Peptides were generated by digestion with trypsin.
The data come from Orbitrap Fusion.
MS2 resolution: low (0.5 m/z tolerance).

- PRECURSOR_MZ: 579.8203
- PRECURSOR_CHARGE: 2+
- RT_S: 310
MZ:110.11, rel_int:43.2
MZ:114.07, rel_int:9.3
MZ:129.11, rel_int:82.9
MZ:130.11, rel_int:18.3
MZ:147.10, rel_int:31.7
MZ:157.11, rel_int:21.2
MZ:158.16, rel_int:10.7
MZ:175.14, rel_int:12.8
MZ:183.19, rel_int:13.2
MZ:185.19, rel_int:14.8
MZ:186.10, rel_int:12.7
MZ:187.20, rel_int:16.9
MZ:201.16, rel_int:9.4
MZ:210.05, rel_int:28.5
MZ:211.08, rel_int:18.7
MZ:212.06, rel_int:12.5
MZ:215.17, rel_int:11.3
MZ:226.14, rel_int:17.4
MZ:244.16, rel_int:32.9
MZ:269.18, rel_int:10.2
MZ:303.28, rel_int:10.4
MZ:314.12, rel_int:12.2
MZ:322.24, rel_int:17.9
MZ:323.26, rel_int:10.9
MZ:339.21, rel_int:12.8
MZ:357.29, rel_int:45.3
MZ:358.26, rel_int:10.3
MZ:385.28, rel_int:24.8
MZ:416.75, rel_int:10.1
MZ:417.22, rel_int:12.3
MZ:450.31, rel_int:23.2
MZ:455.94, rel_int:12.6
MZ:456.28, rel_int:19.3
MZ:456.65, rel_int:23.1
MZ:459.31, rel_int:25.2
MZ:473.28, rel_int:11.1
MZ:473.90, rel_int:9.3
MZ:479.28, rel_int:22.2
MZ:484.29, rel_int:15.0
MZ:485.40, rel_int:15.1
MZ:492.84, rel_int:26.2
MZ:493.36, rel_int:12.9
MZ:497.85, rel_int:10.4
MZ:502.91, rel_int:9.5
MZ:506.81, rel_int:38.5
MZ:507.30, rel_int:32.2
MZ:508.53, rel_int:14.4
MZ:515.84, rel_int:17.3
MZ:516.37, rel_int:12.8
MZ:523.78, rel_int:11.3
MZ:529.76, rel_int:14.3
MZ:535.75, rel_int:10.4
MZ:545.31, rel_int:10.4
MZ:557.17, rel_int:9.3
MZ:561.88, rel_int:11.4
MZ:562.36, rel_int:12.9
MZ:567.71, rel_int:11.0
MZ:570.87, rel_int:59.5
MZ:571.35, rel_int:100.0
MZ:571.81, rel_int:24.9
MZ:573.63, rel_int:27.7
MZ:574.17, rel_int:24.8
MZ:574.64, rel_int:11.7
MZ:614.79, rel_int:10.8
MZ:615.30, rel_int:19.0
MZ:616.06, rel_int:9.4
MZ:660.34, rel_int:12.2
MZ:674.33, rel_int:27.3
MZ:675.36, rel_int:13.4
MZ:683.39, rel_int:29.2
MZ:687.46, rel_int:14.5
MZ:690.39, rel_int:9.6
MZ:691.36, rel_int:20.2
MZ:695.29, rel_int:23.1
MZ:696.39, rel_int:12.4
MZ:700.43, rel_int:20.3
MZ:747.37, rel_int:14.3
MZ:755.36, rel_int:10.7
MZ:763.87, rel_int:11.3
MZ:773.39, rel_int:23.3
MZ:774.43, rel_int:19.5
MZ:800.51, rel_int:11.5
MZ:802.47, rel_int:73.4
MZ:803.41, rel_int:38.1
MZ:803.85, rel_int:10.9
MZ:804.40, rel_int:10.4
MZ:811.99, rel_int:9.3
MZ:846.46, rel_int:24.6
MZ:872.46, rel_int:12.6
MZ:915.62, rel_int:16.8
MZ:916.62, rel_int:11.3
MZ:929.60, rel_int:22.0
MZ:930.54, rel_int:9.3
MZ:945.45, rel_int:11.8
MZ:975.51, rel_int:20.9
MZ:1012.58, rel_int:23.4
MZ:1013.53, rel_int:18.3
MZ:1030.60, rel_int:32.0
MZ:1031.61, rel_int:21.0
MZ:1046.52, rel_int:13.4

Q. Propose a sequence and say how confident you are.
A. RLDC(cam)EKPLK (0.99)

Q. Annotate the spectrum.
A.
* 129.11 = a1
* 147.10 = y1
* 357.29 = y3 or a3
* 385.28 = b3
* 485.40 = y4
* 506.81 = b8++
* 545.31 = b4
* 570.87 = prec-H2O++
* 674.33 = b5
* 675.36 = b5 isotope
* 802.47 = b6
* 803.41 = b6 isotope
* 872.46 = y7-NH3
* 1012.58 = b8
* 1013.53 = b8 isotope

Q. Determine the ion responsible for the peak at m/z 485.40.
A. The ion y4 accounts for m/z 485.40: the last 4 residues (KPLK), charge 1+.

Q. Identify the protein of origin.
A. Peptidase (Nmar_0973, A9A3D7), residues 149 to 157.

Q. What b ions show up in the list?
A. b3, b4, b5, b6 and b8.